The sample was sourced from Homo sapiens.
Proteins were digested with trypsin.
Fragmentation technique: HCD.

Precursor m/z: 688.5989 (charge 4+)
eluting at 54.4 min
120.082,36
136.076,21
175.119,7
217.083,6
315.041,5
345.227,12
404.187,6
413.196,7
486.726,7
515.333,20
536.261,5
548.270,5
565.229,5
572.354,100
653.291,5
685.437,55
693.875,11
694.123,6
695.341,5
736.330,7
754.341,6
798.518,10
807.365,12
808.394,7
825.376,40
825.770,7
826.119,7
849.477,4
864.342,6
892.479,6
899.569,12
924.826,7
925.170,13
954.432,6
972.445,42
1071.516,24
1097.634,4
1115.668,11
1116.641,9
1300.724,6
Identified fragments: 175.119 y1; 345.227 y3; 515.333 y5; 572.354 y6; 685.437 y7; 798.518 y8; 899.569 y9; 1300.724 y13; 653.291 b6; 754.341 b7; 825.376 b8; 413.196 b8^2; 972.445 b9; 486.726 b9^2; 1071.516 b10; 536.261 b10^2; 1097.634 y11-18; 736.330 b7-18; 807.365 b8-18; 404.187 b8-18^2; 954.432 b9-18; 217.083 internal DT; 120.082 imm F; 136.076 imm Y
Proposed peptide: GHTEIDTAFVYSEGQSETILGGLGLR at M+1
How sure: 0.90
Not ruled out: none close
Modified residues: none
Formula: C120H188N32O42
Monoisotopic mass: 2749.3559 Da
Intensity explained: 80%
Bonds covered: 13 of 25
From protein: Aldo-keto reductase family 7 member A3 (AKR7A3, O95154)
Position in protein: 39-64
Taxon: Homo sapiens
Measured neutral mass: 2750.366 Da (M+1 peak)
Residues whose order the peaks leave open: G1-D6, Y11-E13, G14-E17, G22-L23, G24-L25